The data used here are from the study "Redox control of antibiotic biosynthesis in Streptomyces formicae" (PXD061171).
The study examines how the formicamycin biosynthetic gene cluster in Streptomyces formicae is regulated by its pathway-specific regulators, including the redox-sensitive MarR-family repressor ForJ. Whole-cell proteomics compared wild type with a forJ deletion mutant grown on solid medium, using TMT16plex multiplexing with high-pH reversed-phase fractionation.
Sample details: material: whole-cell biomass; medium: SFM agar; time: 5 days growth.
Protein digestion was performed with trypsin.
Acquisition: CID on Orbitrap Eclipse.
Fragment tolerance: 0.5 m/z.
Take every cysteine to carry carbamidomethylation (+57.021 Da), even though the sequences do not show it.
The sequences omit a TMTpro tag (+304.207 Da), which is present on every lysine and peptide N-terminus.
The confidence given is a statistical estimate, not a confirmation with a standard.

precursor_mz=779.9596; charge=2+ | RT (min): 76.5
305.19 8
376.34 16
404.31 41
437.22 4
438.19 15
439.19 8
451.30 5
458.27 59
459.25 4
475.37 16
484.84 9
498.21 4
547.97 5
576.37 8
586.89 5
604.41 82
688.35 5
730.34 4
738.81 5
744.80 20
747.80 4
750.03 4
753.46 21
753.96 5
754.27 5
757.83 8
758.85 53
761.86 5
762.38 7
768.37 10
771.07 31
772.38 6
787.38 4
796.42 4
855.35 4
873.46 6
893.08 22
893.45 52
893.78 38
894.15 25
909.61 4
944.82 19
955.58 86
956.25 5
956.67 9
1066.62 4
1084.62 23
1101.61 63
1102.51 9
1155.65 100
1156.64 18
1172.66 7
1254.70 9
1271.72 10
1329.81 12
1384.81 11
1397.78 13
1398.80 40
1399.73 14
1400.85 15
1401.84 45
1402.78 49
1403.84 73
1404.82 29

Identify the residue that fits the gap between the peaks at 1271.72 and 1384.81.
That is a gap of 113.09, so it matches leucine or isoleucine (L/I) (residue mass 113.08).

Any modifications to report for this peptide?
The answer is no.

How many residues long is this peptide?
A total of 12 residues.

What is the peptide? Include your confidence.
#1 VAEPATIDAVLR | 0.99

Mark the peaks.
458.27 [y4], 787.38 [y7], 955.58 [y9], 1084.62 [y10], 1155.65 [y11], 404.31 [b1], 475.37 [b2], 604.41 [b3], 772.38 [b5], 873.46 [b6], 1101.61 [b8], 1172.66 [b9], 1271.72 [b10], 1384.81 [b11], 1066.62 [y10-H2O], 376.34 [a1], 576.37 [a3], 771.07 [prec-H2O^2], 459.25 [y4 isotope], 1102.51 [b8 isotope], 1156.64 [y11 isotope]